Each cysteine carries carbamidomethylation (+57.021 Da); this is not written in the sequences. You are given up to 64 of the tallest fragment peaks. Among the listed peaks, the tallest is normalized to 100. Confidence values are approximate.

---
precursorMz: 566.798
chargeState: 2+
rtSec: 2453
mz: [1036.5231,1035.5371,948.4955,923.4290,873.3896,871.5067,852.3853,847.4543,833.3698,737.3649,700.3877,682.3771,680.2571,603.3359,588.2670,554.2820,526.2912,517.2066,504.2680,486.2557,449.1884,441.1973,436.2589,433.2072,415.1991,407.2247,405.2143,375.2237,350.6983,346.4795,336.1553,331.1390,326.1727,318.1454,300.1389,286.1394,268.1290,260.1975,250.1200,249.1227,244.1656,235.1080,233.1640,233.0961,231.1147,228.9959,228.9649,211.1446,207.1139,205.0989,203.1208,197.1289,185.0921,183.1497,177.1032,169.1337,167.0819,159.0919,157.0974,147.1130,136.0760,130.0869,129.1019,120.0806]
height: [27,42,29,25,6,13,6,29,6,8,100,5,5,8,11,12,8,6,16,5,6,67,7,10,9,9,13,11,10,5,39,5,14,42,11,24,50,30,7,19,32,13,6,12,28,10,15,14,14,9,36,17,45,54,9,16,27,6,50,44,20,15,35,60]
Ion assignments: 120.0806 is immonium F, 129.1019 is y(1)-H2O, 130.0869 is y(1)-NH3, 147.1130 is y(1), 157.0974 is a(2), 167.0819 is b(2)-H2O, 169.1337 is internal PV-CO, 185.0921 is b(2), 197.1289 is internal PV, 231.1147 is internal TF-H2O, 249.1227 is internal TF, 260.1975 is y(2), 268.1290 is b(3)-H2O, 286.1394 is b(3), 318.1454 is internal STF-H2O, 326.1727 is internal PVE, 336.1553 is internal STF, 350.6983 is y(6)++, 375.2237 is y(3), 405.2143 is a(4), 415.1991 is b(4)-H2O, 433.2072 is b(4), 441.1973 is internal PVED, 486.2557 is y(4)-H2O, 504.2680 is y(4), 554.2820 is internal PVEDI, 603.3359 is y(5), 682.3771 is y(6)-H2O, 700.3877 is y(6), 847.4543 is y(7), 873.3896 is b(8), 948.4955 is y(8), 1035.5371 is y(9)
Proposed peptide: PSTFPVEDIK
Reliability: 99%
Also possible: -
Intensity explained: 69%
Backbone bonds with an ion: 9 of 9
Residues the ladder does not order: none

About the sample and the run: Recorded for this sample: organism: Metallosphaera javensis; material: whole cells; treatment: none (host monoculture). Proteolytic enzyme: trypsin. The instrument was Orbitrap Exploris 480, and the fragmentation method was HCD.